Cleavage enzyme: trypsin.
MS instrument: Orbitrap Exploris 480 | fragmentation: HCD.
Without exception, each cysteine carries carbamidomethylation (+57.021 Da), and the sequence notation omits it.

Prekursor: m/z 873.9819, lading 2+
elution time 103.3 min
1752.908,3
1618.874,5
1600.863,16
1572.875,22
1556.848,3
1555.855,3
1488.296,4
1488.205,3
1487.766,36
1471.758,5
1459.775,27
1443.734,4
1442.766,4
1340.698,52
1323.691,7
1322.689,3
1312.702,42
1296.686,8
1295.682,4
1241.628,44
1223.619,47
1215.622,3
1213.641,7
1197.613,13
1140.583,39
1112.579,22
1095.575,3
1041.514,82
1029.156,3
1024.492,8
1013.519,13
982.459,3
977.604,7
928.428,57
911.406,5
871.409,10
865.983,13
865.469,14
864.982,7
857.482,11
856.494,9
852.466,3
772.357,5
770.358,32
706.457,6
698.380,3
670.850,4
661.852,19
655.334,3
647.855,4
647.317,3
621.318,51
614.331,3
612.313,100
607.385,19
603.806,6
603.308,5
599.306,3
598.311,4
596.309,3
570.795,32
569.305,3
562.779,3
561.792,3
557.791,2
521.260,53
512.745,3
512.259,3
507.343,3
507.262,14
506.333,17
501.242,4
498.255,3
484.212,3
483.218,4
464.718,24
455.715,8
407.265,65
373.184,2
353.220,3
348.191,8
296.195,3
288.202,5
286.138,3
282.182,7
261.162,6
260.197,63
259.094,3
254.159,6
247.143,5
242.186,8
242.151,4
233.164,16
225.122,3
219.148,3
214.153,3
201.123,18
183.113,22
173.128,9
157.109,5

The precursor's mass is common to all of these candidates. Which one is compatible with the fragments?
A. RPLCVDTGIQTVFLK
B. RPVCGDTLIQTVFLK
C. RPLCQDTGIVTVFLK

RPLCQDTGIVTVFLK, candidate C. How many b and y ions does each candidate match? 13 for A, 13 for B and 21 for C.

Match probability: 0.99
Fragment annotation:
b11-H2O++ 612.313
b9+ 1041.514
y3+ 407.265
y2+ 260.197
b8+ 928.428
b9++ 521.260
b12+ 1340.698
b11++ 621.318
b11-H2O+ 1223.619
b11+ 1241.628
a12+ 1312.702
b10+ 1140.583
b13+ 1487.766
b10++ 570.795
b6+ 770.358
a13+ 1459.775
b8++ 464.718
int(VT-H2O) 183.113
b12-H2O++ 661.852
y5+ 607.385
int(VT) 201.123
y4+ 506.333
b14+ 1600.863
int(FL-CO) 233.164
parent-NH3++ 865.469
a9+ 1013.519
b7+ 871.409
int(VT-CO) 173.128
y2-H2O+ 242.186
int(TVF) 348.191
b8-H2O++ 455.715
b9-NH3+ 1024.492
a11+ 1213.641
parent-H2O++ 864.982
y9+ 977.604
b2+ 254.159
int(FL) 261.162
int(VF) 247.143
b8-NH3+ 911.406
b12++ 670.850
b10-H2O++ 561.792
b9-H2O++ 512.259
b5+ 655.334
int(VF-CO) 219.148
b12-H2O+ 1322.689
b9-NH3++ 512.745